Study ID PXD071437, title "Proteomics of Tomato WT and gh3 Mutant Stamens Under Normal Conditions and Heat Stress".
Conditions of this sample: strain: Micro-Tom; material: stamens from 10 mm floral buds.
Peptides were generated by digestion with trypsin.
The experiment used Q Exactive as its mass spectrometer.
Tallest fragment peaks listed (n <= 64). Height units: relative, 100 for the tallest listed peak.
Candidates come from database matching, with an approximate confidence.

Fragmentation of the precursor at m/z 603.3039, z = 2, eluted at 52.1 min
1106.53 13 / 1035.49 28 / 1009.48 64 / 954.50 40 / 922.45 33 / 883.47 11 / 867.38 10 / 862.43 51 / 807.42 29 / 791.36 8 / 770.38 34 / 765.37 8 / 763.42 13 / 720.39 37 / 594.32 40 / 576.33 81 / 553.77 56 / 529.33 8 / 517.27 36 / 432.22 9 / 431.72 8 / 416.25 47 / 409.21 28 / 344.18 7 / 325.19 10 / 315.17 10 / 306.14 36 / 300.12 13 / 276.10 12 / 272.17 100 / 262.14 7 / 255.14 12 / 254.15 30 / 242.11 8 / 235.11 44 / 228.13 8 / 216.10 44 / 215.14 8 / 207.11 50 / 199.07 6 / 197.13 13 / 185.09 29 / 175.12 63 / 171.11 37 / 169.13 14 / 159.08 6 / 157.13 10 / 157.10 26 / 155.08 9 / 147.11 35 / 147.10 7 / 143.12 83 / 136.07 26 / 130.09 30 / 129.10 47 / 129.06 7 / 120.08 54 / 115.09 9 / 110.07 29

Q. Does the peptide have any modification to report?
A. No, nothing to report.

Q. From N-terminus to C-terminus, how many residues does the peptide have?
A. Residues: 11.

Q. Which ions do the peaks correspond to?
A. 1009.48 -> y9 | 553.77 -> y10(2+) | 120.08 -> imm(F) | 129.10 -> y1-18 | 720.39 -> y6 | 147.11 -> y1 | 922.45 -> y8 | 130.09 -> y1-17 | 807.42 -> y7 | 409.21 -> y3 | 169.13 -> a2 | 1106.53 -> y10 | 300.12 -> PSD internal | 197.13 -> b2 | 262.14 -> y2

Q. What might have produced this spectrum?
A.
- VPSDSPTIFDK: 99%